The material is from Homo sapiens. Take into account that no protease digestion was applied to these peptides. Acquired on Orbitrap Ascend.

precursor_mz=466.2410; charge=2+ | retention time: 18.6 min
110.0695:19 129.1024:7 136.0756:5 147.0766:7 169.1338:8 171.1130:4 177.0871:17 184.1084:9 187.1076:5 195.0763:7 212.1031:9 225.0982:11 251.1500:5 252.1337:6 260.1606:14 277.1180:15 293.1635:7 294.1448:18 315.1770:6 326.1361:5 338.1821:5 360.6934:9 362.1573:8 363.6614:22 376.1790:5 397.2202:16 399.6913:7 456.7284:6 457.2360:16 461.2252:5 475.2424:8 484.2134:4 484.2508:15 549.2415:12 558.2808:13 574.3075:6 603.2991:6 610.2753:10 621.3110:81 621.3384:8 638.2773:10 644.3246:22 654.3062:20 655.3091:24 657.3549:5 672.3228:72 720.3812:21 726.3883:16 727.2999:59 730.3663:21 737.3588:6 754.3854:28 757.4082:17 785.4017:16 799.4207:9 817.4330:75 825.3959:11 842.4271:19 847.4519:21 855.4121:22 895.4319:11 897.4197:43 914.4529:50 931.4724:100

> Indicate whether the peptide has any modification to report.
The answer is no.

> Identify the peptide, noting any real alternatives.
NPVHSHIGA - near certain, 99%

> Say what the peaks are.
- 147.0766: y2
- 260.1606: y3
- 397.2202: y4
- 484.2508: y5
- 621.3110: y6
- 720.3812: y7
- 360.6934: y7^2+
- 817.4330: y8
- 212.1031: b2
- 672.3228: b6
- 785.4017: b7
- 842.4271: b8
- 603.2991: y6-H2O
- 799.4207: y8-H2O
- 195.0763: b2-NH3
- 293.1635: b3-H2O
- 294.1448: b3-NH3
- 654.3062: b6-H2O
- 825.3959: b8-NH3
- 184.1084: a2
- 644.3246: a6
- 757.4082: a7
- 457.2360: prec-H2O^2+
- 931.4724: prec
- 171.1130: int IG
- 225.0982: int HS
- 251.1500: int HI
- 338.1821: int SHI
- 362.1573: int HSH
- 461.2252: int VHSH
- 475.2424: int HSHI
- 558.2808: int PVHSH
- 110.0695: H immonium